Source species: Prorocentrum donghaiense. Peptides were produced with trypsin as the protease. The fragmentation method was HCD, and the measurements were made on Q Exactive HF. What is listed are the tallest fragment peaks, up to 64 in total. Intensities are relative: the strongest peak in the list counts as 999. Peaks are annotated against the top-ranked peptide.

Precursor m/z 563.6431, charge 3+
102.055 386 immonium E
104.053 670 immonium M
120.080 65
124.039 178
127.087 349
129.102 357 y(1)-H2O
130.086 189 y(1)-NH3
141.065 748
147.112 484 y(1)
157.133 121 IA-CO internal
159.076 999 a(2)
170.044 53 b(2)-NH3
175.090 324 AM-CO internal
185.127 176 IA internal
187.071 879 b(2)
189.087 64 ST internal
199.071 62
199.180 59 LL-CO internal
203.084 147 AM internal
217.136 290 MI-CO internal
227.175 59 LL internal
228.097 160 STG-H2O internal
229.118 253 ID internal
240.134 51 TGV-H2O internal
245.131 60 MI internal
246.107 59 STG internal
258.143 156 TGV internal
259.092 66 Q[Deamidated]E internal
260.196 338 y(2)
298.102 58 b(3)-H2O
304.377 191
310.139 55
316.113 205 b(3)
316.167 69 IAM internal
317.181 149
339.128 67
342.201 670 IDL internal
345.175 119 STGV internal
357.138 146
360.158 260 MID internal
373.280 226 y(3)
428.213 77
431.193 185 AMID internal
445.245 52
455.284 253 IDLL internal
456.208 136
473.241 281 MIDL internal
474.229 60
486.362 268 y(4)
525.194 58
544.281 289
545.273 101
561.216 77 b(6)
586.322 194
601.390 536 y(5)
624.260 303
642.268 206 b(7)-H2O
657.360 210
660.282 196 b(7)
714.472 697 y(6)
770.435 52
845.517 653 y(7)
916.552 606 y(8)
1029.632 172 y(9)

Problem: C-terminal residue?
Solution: The residue is lysine (K).

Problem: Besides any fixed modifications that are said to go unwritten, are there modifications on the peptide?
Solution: Yes, it carries deamidation on Q2.

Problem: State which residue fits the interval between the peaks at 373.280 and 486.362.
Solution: The observed gap, 113.082, agrees with the residue mass of leucine or isoleucine (L/I), 113.084.

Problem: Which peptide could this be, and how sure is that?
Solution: GQ[Deamidated]ESTGVIAMIDLLIK
P(correct): 0.95

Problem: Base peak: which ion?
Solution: The signal at m/z 159.076 is annotated a(2): the first 2 residues (GQ), charge 1+, minus CO.